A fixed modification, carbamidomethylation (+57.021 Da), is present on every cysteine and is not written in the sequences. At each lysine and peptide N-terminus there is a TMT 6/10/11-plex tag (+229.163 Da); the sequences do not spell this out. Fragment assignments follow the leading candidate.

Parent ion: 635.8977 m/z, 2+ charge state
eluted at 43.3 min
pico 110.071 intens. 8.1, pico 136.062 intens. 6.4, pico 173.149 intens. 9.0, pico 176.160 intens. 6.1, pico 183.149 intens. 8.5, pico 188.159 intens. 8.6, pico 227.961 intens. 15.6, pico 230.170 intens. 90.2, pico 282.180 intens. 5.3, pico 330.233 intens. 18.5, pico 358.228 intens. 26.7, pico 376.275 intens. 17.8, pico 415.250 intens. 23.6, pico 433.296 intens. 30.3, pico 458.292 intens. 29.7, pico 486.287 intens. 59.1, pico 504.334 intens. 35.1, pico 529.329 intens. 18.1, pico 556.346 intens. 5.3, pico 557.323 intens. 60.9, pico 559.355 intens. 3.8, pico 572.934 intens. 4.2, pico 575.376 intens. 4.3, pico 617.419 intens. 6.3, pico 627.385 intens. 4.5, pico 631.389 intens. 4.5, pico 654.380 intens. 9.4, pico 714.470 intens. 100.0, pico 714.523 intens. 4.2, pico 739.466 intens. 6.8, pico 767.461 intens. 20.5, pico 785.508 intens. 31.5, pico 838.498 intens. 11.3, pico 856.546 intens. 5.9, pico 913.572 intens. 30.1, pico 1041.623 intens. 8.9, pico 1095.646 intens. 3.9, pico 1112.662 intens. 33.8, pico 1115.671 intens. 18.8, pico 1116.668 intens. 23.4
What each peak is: {"y1": 376.275, "y2": 433.296, "y3": 504.334, "y4": 617.419, "y5": 714.470, "y6": 785.508, "y7": 856.546, "y8": 913.572, "b1": 358.228, "b2": 415.250, "b3": 486.287, "b4": 557.323, "b5": 654.380, "b6": 767.461, "b7": 838.498, "a1": 330.233, "a3": 458.292, "a4": 529.329, "a6": 739.466, "prec-NH3²⁺": 627.385, "int(API)": 282.180, "tag ion": 230.170}
Best candidate: QGAAPIAGK
Confidence in the match: very high, 99%
Mods: only the fixed ones
Formula: C51[13C]8H101N13[15N]2O15
Calculated monoisotopic mass: 1269.7811 Da
Error: -0.2 ppm
Intensity explained: 78%
Bond coverage: 8 of 8
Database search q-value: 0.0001
Protein match: V-type proton ATPase subunit H (VhaSFD, Q9V3J1)
Taxon: Drosophila melanogaster

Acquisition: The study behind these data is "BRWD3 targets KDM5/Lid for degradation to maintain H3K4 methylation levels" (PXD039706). Species: Drosophila melanogaster. Experimental condition: material: embryos; time: 18-24 h after egg laying; extract: anti-HA immunoprecipitation; mixed conditions: BRWD3-HA IP and Oregon-R control IP, 3 replicates each. Proteins were digested with trypsin. Mass spectrometer Orbitrap Fusion, fragmentation HCD.